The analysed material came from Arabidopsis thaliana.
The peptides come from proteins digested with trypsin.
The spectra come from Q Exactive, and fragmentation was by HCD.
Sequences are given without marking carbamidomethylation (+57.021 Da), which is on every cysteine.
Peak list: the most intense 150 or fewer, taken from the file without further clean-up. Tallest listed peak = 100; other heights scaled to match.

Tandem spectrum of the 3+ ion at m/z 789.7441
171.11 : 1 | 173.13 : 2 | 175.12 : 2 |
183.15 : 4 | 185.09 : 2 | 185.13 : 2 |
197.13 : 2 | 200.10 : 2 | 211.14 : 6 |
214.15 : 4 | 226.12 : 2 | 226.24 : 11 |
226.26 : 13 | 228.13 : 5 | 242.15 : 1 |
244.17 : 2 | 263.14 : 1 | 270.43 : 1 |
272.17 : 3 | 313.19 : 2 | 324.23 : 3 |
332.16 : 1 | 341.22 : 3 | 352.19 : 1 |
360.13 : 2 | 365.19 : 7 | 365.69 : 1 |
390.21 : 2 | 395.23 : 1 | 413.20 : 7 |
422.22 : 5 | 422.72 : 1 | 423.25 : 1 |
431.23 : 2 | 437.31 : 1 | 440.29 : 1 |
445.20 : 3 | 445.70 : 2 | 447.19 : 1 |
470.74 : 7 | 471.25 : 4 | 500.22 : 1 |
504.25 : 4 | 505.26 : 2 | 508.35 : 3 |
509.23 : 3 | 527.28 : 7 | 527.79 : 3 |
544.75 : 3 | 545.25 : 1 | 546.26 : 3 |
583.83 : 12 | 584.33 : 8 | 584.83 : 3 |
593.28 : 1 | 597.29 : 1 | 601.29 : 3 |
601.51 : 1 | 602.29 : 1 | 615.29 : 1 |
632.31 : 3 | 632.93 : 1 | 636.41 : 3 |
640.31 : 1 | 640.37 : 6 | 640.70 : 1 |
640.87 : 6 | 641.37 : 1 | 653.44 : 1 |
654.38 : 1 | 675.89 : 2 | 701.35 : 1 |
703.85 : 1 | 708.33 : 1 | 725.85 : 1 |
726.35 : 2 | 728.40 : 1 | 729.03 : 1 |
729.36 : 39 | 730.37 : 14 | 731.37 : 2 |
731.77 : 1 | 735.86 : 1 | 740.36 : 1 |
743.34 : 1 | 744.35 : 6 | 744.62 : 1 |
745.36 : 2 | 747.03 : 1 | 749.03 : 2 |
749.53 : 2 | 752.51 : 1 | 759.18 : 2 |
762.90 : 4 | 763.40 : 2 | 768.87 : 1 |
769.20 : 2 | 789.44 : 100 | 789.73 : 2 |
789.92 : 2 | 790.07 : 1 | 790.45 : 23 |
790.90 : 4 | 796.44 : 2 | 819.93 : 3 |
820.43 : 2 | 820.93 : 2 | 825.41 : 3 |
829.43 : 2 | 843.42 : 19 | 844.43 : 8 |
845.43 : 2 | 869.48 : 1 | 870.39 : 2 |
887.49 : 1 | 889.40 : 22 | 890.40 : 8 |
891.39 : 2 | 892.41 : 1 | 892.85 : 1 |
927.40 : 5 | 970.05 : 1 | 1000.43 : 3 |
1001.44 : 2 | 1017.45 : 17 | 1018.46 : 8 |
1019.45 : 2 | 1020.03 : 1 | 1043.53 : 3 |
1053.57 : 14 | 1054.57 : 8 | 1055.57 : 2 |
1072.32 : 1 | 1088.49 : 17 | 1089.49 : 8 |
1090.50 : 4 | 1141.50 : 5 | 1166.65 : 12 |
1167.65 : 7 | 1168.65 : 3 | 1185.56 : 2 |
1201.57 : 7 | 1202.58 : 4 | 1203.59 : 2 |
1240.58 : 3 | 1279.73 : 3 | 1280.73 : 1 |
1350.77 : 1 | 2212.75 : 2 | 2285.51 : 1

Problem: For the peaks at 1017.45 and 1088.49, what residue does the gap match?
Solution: A gap of 71.04 fits alanine (A), residue mass 71.04.

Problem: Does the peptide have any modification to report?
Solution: No, nothing to report.

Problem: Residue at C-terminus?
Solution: R, that is, arginine.

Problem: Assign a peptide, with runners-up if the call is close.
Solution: {"PSIDPSFVPLILAQCPQNGGTR": "99%"}

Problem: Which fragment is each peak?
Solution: y7 (729.36); y8 (889.40); b8 (843.42); y10 (1088.49); y9 (1017.45); y7 isotope (730.37); b10 (1053.57); b11 (1166.65); b8 isotope (844.43); b10 isotope (1054.57); y8 isotope (890.40); y10 isotope (1089.49); y9 isotope (1018.46); b4 (413.20); b11 isotope (1167.65); y11 (1201.57); y7^2 (365.19); int(PL) (211.14); b7 (744.35); y11 isotope (1202.58); int(PL-28) (183.15); y14^2 (762.90); y10 2nd isotope (1090.50); y5 (504.25); b11 2nd isotope (1168.65); y9-17 (1000.43); b12 (1279.73); y6 (632.31); int(PLILAQ) (636.41); y11^2 (601.29); y8^2 (445.20); int(PLI) (324.23); y9^2 (509.23); int(PLILA) (508.35); y10^2 (544.75); b8-18 (825.41); y1 (175.12); b10 2nd isotope (1055.57); int(PSFV) (431.23); y4 (390.21); y11 2nd isotope (1203.59); b8 2nd isotope (845.43); y8^2 isotope (445.70); y7 2nd isotope (731.37); int(AQ) (200.10); y9 2nd isotope (1019.45); b2 (185.09); int(LA) (185.13); y14^2 isotope (763.40); int(PQ) (226.12); int(AQC) (360.13); int(VP) (197.13); b7 isotope (745.36); y9-17 isotope (1001.44); b7-18 (726.35); int(LAQ) (313.19); y5 isotope (505.26); b12 isotope (1280.73); y9-18^2 (500.22); y7^2 isotope (365.69); int(PLIL) (437.31); int(PSF) (332.16); y6-17 (615.29); int(DPSF) (447.19); b6 (597.29); b13 (1350.77); y10^2 isotope (545.25)

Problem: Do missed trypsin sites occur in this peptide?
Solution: Count: 0.

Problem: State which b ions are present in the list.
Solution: b2, b4, b6, b7, b8, b10, b11, b12 and b13.

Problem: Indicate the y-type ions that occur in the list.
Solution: y1, y4, y5, y6, y7, y8, y9, y10, y11 and y14.